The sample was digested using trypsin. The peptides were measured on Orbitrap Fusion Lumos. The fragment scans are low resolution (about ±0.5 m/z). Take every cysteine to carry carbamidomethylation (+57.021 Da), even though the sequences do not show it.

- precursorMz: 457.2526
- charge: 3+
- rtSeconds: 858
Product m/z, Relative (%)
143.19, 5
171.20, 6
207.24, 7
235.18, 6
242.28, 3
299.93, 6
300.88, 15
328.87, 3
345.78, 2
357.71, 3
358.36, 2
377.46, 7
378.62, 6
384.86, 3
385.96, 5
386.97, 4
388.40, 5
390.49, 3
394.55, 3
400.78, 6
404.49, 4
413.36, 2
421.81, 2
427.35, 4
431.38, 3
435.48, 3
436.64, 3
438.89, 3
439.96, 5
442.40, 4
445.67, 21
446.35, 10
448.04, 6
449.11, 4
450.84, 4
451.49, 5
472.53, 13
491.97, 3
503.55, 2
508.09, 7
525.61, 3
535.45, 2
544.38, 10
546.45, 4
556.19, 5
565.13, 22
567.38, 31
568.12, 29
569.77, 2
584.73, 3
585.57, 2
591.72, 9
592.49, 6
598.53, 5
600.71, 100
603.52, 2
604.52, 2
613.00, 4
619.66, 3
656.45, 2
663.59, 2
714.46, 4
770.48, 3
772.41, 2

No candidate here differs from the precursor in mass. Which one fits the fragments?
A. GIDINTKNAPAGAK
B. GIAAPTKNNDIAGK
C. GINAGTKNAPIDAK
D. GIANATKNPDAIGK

Selected: D, GIANATKNPDAIGK. Matches (b and y ions) = 5 for A, 9 for B, 7 for C and 18 for D.

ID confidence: 99%
Peak assignments: 143.19 -> a2, 171.20 -> b2, 242.28 -> b3, 300.88 -> y6++, 388.40 -> y4, 427.35 -> b5, 472.53 -> y9++, 565.13 -> y11++, 591.72 -> y12-H2O++, 600.71 -> y12++, 656.45 -> b7, 714.46 -> y7, 770.48 -> b8